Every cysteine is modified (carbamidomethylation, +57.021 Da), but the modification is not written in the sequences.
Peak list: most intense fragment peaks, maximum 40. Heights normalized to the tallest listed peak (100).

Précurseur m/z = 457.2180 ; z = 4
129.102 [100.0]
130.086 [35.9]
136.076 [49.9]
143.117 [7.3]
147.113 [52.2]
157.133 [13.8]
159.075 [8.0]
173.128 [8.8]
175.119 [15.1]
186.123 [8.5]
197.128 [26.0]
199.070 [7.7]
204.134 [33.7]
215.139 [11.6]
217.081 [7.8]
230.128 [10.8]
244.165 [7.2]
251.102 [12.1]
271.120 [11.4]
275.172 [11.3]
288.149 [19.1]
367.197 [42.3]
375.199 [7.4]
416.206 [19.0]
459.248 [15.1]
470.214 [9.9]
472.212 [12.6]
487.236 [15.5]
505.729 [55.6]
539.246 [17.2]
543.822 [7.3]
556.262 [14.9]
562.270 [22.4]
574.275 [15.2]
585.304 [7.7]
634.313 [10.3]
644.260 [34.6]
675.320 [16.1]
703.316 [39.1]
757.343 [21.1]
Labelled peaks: 147.113: y1, 204.134: y2, 367.197: y3, 539.246: y5, 470.214: y8(2+), 505.729: y9(2+), 562.270: y10(2+), 288.149: b2, 416.206: b3, 574.275: b5, 703.316: b6, 129.102: y1-H2O, 130.086: y1-NH3, 186.123: y2-H2O, 271.120: b2-NH3, 556.262: b5-H2O, 675.320: a6, 159.075: int AS, 199.070: int SE-H2O, 217.081: int SE, 472.212: int AERD, 136.076: imm. Y
Top hit: MRQASEIAERDGDYGK, probability 99%
PTMs: none; Elemental formula: C74H120N24O28S; Explained intensity: 71%; Bonds covered: 10 of 15; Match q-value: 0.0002; Observed mass: 1824.843 Da; Stretches of unproven order: M1-R2, A4-S5, E9-D11, G12-D13

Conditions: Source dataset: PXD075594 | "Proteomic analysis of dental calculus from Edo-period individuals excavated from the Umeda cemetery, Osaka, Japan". The protease used was trypsin. Data were collected with HCD fragmentation on Q Exactive Plus.